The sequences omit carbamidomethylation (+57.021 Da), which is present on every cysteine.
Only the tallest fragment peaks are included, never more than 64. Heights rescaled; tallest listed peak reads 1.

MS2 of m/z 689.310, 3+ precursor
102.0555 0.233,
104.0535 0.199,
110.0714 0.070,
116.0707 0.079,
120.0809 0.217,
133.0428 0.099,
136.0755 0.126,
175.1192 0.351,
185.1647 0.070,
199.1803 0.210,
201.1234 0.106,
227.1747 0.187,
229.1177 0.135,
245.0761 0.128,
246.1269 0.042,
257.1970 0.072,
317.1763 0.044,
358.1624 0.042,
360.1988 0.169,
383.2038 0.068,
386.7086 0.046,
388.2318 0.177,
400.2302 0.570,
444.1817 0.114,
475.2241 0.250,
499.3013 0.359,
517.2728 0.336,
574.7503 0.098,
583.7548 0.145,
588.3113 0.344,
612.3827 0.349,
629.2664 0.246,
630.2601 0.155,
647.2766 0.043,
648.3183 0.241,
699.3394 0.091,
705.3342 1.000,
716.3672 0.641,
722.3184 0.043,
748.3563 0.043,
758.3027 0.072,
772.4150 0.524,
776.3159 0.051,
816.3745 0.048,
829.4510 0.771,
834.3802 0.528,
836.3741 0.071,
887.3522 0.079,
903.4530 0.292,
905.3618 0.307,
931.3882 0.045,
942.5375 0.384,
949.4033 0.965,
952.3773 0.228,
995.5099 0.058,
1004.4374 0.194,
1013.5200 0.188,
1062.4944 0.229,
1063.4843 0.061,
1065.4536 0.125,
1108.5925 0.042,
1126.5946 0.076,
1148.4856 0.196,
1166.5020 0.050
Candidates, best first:
#1 EGAGFNAEEVIDEGMENVR, 0.99
Chemical formula: C85H132N24O34S | Calculated monoisotopic mass: 2064.9058 Da | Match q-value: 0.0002
Assigned peaks:
y1	175.1192
y3	388.2318
y4	517.2728
y5	648.3183
y6	705.3342
y7	834.3802
y8	949.4033
y9	1062.4944
b7	647.2766
b8	776.3159
b9	905.3618
b10	1004.4374
y7-18	816.3745
y8-18	931.3882
b5-18	444.1817
b7-18	629.2664
b7-17	630.2601
b8-18	758.3027
b9-18	887.3522
a1	102.0555
int. EV-28	201.1234
int. EV	229.1177
int. DE	245.0761
int. EEV	358.1624
Imm-M	104.0535
Imm-F	120.0809
Apparently also in the isolation window: ILTATVDNANILLQIDNAR, 3+, precursor 690.05. Ions: b2 227.1747, y3 360.1988, y4 475.2241, y5 588.3113, y6 716.3672, y7 829.4510, y8 942.5375, b10 1013.5200

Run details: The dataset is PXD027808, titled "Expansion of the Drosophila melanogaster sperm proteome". The analysed material came from Drosophila melanogaster. Sample details: strain: w1118; material: sperm from seminal vesicles; time: 7 days old; medium: cornmeal medium. Proteins were digested with trypsin. Run on Q Exactive.